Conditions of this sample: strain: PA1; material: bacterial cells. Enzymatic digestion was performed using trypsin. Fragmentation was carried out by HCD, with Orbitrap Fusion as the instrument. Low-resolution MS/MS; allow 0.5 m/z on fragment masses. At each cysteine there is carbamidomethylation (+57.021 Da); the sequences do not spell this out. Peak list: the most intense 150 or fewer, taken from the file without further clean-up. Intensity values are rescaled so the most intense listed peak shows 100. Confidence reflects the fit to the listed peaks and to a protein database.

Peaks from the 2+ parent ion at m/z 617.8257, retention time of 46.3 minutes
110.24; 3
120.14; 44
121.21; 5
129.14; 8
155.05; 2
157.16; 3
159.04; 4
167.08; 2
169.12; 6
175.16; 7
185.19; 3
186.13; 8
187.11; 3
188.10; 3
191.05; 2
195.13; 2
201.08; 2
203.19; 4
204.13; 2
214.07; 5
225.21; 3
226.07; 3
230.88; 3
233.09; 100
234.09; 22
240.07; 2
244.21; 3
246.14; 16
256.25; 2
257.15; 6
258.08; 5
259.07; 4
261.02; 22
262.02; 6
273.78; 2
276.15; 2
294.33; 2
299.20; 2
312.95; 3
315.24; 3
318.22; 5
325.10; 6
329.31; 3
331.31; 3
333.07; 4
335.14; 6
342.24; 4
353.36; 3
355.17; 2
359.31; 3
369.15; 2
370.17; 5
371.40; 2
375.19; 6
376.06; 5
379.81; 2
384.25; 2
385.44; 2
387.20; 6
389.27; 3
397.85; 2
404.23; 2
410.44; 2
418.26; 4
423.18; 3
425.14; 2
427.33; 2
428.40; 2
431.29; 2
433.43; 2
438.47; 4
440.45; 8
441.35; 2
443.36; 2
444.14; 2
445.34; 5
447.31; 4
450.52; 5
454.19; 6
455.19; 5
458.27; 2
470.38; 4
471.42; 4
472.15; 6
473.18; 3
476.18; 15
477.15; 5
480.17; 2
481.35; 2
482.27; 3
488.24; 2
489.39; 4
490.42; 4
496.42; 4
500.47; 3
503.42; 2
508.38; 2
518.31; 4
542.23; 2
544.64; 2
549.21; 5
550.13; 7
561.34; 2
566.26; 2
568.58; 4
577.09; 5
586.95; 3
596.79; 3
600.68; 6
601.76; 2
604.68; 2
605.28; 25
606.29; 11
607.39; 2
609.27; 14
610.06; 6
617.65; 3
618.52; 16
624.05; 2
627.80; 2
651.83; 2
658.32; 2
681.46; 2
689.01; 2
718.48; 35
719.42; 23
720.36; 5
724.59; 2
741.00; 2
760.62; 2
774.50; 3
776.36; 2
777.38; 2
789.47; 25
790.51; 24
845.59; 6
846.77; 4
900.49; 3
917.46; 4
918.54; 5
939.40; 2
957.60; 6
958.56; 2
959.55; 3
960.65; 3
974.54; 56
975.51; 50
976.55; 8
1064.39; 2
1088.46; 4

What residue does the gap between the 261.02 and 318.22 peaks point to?
The peaks are 57.20 apart, matching glycine (G) with residue mass 57.02.

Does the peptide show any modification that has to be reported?
None.

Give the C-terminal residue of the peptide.
It is arginine (R).

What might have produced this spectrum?
FIGQAIETEAR
ID confidence: 99%

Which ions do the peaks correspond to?
233.09 a2, 974.54 y9, 718.48 y6, 605.28 y5, 789.47 y7, 261.02 b2, 246.14 y2, 476.18 y4, 606.29 y5 isotope, 175.16 y1, 375.19 y3, 318.22 b3, 477.15 y4 isotope, 418.26 a4, 917.46 y8

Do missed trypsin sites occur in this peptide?
No missed cleavages.